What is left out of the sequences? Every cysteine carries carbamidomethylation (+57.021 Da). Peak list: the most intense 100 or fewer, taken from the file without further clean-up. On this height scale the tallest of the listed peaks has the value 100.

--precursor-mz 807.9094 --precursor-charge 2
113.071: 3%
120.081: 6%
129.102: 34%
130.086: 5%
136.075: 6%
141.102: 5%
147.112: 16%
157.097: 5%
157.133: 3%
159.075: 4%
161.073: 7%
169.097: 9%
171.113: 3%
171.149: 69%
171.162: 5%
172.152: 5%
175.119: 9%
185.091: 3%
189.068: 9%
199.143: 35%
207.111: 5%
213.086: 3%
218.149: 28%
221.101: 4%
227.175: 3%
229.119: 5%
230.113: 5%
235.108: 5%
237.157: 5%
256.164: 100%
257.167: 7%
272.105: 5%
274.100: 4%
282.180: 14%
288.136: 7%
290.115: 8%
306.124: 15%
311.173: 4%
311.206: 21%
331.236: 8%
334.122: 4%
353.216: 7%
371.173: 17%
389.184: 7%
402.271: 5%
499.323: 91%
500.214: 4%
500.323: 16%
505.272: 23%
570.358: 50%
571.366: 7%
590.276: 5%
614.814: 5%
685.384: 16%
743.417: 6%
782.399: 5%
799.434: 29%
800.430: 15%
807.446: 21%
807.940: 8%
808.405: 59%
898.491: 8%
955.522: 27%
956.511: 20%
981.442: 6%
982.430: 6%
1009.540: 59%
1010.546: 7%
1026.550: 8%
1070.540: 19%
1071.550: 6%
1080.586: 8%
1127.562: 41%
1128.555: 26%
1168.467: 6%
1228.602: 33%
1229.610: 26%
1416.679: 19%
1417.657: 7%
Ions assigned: 147.112 = y1 +K; 218.149 = y2 +A; 331.236 = y3 +L; 402.271 = y4 +A; 499.323 = y5 +P; 570.358 = y6 +A; 685.384 = y7 +D; 799.434 = y8 +N; 898.491 = y9 +V; 955.522 = y10 +G; 1070.540 = y11 +D; 1127.562 = y12 +G; 1228.602 = y13 +T; 614.814 = y13^2; 1416.679 = y15 +GM; 199.143 = b2 +VV; 256.164 = b3 +G; 129.102 = y1-H2O; 130.086 = y1-NH3; 782.399 = y8-NH3; 171.149 = a2; 141.102 = internal AP-CO; 157.097 = internal VG; 159.075 = internal TG; 161.073 = internal GM-CO; 169.097 = internal AP; 189.068 = internal GM; 272.105 = internal GMT-H2O; 274.100 = internal TGD; 282.180 = internal PAL; 288.136 = internal VGM; 290.115 = internal GMT; 353.216 = internal APAL; 389.184 = internal VGMT; 172.152 = a2+i; 257.167 = b3+i; 500.323 = y5+i; 571.366 = y6+i; 1071.550 = y11+i; 1229.610 = y13+i
Peptide: VVGMTGDGVNDAPALAK
Chance of being right: 99%
Modified residues: none
Chemical formula: C68H115N19O24S
Calculated monoisotopic mass: 1613.8083 Da
Cleavages seen: 15 of 16
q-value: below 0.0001
From protein: Plasma membrane ATPase (PANT1444_LOCUS19068, A0A7S0I0Q1)
Location: 587-603
Protein's organism: Phaeocystis antarctica
Observed mass: 1613.804 Da
Residues the ladder does not order: none

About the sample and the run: Species of origin: Phaeocystis antarctica. Protease used: trypsin. The spectra were recorded on Q Exactive.